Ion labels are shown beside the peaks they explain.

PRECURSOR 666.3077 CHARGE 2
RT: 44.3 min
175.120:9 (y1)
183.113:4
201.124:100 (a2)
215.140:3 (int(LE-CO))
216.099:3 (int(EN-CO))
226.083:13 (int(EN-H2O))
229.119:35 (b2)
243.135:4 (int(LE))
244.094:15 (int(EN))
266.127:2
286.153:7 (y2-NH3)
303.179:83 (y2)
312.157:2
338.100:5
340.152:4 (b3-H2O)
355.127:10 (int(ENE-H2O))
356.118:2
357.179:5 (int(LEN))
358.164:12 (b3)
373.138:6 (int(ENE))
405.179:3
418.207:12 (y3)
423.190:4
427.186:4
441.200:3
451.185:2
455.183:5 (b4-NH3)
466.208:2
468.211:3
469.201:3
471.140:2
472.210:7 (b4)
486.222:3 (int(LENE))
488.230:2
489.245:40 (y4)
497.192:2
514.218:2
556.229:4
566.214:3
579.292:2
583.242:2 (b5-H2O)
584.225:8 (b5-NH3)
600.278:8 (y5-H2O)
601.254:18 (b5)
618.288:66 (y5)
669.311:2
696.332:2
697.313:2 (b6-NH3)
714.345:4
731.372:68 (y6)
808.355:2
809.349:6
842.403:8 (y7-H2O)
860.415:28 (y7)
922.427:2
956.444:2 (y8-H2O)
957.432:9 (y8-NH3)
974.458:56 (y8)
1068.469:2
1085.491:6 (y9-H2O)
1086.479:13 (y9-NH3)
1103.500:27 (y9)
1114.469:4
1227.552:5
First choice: DLENELEADQR - 99%
Precursor mass error: +0.6 ppm
Matched intensity: 89%
Cleavages seen: 9 of 10
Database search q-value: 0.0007
Protein: Paramyosin (MEDL_24660, A0A8S3RM96)
Position in protein: 748-758
Protein's organism: Mytilus edulis

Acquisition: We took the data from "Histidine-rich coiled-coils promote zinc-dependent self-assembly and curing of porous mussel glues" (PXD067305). The biological source of the sample is Mytilus edulis. Proteolysis: trypsin. Data acquired on Orbitrap Fusion.